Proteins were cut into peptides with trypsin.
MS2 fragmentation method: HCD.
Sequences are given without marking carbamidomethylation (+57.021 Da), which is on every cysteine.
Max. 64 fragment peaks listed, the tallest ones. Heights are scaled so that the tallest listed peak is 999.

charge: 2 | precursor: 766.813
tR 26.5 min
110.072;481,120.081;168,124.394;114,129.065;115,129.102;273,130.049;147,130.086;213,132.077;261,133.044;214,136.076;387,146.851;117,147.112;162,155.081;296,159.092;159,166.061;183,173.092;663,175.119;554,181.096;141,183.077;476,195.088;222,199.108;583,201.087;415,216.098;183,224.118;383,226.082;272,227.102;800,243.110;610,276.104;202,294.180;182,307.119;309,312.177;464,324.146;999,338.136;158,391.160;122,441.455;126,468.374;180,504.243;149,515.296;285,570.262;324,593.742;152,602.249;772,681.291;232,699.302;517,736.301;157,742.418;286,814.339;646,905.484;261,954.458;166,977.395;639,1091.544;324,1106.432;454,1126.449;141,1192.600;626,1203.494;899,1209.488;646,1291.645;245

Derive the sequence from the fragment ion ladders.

At charge 2+, a precursor m/z of 766.813 gives a neutral mass of 1531.611 Da.

The y series goes from the C-terminus, and its starting value is water plus a proton (19.018):
y1 175.119: +156.101 = R
y2 312.177: +137.058 = H
y4 570.262: +258.085 = tentatively E + E
y5 699.302: +129.040 = E
y6 814.339: +115.037 = D
y7 977.395: +163.056 = Y
y8 1106.432: +129.037 = E
y9 1203.494: +97.062 = P
Remaining mass between the last y ion and MH+: 329.12 = unidentified residues

Combined: [gap 329.12]PEYDE[gap 258.085]HR. These steps give only the mass of each gap.

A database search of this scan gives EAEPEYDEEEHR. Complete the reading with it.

EAE weighs 329.122, for the gap of 329.12.
EE weighs 258.085, for the gap of 258.085.
Calculated mass 1531.606 Da; observed 1531.611 Da.

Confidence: 99%
Assignments: 110.072 is immonium H, 136.076 is immonium Y, 173.092 is a2, 175.119 is y1, 183.077 is b2-H2O, 199.108 is int. EP-CO, 201.087 is b2, 227.102 is int. EP, 312.177 is y2, 570.262 is y4, 593.742 is y9-NH3++, 602.249 is y9++, 681.291 is y5-H2O, 699.302 is y5, 814.339 is y6, 977.395 is y7, 1106.432 is y8, 1203.494 is y9